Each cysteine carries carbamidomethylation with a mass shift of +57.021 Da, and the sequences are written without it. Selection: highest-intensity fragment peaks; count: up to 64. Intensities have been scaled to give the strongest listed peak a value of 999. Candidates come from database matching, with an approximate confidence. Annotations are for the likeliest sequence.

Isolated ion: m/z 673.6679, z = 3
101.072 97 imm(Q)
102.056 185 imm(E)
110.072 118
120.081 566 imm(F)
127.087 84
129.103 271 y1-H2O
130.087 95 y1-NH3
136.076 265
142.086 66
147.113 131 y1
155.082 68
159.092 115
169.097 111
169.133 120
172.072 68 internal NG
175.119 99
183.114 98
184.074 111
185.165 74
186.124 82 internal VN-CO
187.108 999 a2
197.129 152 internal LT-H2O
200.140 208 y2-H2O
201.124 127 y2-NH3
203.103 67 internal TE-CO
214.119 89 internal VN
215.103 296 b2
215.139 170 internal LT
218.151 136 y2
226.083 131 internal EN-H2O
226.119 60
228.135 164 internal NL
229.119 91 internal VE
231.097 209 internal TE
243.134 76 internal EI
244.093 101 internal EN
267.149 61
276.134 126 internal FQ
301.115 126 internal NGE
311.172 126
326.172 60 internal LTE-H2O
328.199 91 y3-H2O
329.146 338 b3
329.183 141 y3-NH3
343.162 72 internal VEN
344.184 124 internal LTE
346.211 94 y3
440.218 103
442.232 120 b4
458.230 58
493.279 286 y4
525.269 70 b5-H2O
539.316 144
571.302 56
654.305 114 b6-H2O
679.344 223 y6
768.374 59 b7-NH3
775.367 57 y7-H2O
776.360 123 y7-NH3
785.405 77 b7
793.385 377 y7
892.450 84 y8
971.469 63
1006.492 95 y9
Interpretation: DVNLTEIVENVNGEFQAK (0.90)
Elemental formula: C87H139N23O32
Bonds covered: 12 of 17
Protein match: Cyanovirin-N homolog (NCU05495, Q7S6U4)
Residues: 93-110
Taxon: Neurospora crassa
Neutral mass: 2017.982 Da

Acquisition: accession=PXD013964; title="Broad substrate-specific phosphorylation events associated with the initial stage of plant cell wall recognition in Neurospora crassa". The analysed material came from Neurospora crassa. Sample details: strain: FGSC 2489; genotype: wild type; medium: Vogel's salts, pre-grown on 2% sucrose; treatment: cellobiose; dose: 0.5%; time: 2 minute. Peptides were produced with trypsin as the protease. Measured on Q Exactive.